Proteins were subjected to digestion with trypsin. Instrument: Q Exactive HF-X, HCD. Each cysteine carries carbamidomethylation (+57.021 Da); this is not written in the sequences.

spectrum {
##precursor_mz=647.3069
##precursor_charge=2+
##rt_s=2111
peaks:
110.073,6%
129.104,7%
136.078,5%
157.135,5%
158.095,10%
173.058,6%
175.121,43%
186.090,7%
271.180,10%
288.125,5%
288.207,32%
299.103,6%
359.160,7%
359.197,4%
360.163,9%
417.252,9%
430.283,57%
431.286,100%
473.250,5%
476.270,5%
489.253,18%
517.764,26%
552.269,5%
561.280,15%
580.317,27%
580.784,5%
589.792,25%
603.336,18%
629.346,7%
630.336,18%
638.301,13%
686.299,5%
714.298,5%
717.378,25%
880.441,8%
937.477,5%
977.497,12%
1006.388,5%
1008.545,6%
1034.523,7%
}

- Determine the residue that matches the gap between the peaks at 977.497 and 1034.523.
  A difference of 57.026 is observed; it matches glycine (G), residue mass 57.021.

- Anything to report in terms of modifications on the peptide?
  No, nothing to report.

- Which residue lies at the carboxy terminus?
  Arginine (R)

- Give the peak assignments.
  {"110.073": "immonium H", "136.078": "immonium Y", "158.095": "y1-NH3", "173.058": "b2", "175.121": "y1", "271.180": "y2-NH3", "288.207": "y2", "299.103": "b4-H2O", "359.197": "y5++", "417.252": "y3", "489.253": "y7++", "517.764": "y8++", "561.280": "y9++", "580.317": "y4", "580.784": "y10-H2O++", "589.792": "y10++", "638.301": "prec-H2O++", "686.299": "a7", "714.298": "b7", "717.378": "y5", "880.441": "y6", "977.497": "y7", "1034.523": "y8"}

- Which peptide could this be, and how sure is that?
  DGSGPYHYELR - secure

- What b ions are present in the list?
  b2 and b7.

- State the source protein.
  Peptidase M42 (CKN69_08090, A0A2R7ZZD8, Carnobacterium divergens), residues 259 to 269 (shared; other genes: 1).

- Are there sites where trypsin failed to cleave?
  None present.

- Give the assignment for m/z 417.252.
  At m/z 417.252: y3, corresponding to the last 3 residues (ELR), charge 1+.